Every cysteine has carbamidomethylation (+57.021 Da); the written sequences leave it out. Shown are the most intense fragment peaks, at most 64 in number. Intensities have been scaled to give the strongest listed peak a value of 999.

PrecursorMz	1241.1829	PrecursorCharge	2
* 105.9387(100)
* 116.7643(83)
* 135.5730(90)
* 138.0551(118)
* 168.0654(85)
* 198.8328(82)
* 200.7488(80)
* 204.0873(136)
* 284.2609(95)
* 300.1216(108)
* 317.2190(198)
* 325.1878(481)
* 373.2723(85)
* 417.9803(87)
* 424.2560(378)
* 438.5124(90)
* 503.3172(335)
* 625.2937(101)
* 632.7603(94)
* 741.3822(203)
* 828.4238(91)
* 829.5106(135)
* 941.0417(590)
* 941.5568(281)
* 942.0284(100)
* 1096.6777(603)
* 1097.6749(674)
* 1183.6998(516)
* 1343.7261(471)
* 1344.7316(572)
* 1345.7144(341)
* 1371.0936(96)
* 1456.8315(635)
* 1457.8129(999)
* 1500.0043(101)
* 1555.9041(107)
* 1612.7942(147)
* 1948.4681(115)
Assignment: QRDTTPLNVLCSPGIQVVSVGIK
Posterior probability: 90%
Elemental formula: C107H185N31O34S; Calculated mass: 2480.3421 Da; Precursor error: +3.7 ppm; Explained intensity: 53%; Observed mass: 2480.351 Da; Order taken from the database: Q1-N8, P13-I15, Q16-V18, S19-V20, G21-K23
Annotation: 1097.6749: y11 13C, 1456.8315: y14, 1096.6777: y11, 1344.7316: y13 13C, 1183.6998: y12, 325.1878: int. PLN, 1343.7261: y13, 424.2560: int. PLNV, 503.3172: y5, 317.2190: y3, 829.5106: y8, 1555.9041: y15

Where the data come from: The material is from Homo sapiens. Sample conditions: fraction: 08. Frag. method: HCD.